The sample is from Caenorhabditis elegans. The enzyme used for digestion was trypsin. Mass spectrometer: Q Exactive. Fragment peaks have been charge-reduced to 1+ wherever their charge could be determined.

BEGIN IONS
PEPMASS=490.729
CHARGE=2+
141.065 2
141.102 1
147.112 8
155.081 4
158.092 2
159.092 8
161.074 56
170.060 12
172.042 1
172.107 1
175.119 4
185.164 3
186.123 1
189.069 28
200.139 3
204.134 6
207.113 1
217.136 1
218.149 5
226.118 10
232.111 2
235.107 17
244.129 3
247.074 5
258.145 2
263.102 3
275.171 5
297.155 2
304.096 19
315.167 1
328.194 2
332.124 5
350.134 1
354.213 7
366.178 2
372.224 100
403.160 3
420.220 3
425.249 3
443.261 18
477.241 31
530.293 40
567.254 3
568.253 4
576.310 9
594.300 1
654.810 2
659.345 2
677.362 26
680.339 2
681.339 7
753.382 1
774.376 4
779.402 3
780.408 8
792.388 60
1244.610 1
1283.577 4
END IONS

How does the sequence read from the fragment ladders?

In neutral form, the 2+ precursor at m/z 490.729 has a mass of 979.443 Da.

Take water plus a proton (19.018) as the start and read the y series from the C-terminus:
y1 147.112: +128.094 = K
y2 218.149: +71.037 = A
y3 275.171: +57.022 = G
y4 372.224: +97.053 = P
y5 443.261: +71.037 = A
y6 530.293: +87.032 = S
y7 677.362: +147.069 = F
y8 792.388: +115.026 = D
Between the last y ion and the whole peptide (MH+): 188.06 = a gap that fits G + M, or S + T (order open)

b series from the N-terminal end, starting value H+ (1.007):
b2 189.069: +188.062 = a gap that fits G + M, or S + T (order open)
b3 304.096: +115.027 = D

Partial sequence: {188.062}DFSAPGAK.

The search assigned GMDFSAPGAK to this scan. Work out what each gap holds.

188.062 Da is GM, whose residues add up to 188.062.
Calculated mass 979.443 Da; observed 979.443 Da.

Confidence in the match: very high
Annotated peaks:
mz,ion
147.112,y1
218.149,y2
275.171,y3
372.224,y4
443.261,y5
530.293,y6
677.362,y7
792.388,y8
189.069,b2
304.096,b3
200.139,y2-H2O
258.145,y3-NH3
354.213,y4-H2O
659.345,y7-H2O
774.376,y8-H2O
161.074,a2
155.081,int PG
207.113,int FS-CO
226.118,int APG
235.107,int FS
247.074,int MD
263.102,int DF
297.155,int APGA
332.124,int DFS-H2O
350.134,int DFS